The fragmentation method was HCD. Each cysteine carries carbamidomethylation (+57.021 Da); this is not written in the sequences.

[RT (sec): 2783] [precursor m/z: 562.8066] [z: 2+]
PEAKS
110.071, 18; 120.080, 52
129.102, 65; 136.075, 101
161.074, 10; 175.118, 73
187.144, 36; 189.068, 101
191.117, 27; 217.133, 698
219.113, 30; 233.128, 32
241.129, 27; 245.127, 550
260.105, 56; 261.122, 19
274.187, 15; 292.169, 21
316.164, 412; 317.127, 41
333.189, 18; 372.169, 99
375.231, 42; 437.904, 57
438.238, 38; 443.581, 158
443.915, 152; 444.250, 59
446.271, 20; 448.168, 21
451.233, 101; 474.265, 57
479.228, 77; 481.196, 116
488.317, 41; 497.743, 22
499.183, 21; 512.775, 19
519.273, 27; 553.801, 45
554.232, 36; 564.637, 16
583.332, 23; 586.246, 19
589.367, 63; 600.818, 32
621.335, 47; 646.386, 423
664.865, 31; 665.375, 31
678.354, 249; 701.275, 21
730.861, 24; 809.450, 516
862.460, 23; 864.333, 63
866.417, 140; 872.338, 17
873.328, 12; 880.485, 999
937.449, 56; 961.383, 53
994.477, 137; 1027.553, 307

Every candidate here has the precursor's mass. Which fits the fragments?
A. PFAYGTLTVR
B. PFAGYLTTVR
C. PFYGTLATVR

Final answer: A, PFAYGTLTVR. Series b and y, matched ions: 12 for A, 9 for B and 7 for C.

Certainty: 99%
Identified fragments:
175.118 → y1
274.187 → y2
375.231 → y3
488.317 → y4
589.367 → y5
646.386 → y6
809.450 → y7
880.485 → y8
1027.553 → y9
245.127 → b2
316.164 → b3
479.228 → b4
217.133 → a2
451.233 → a4
553.801 → p-H2O^2+
191.117 → int FA-CO
219.113 → int FA
120.080 → imm(F)
136.075 → imm(Y)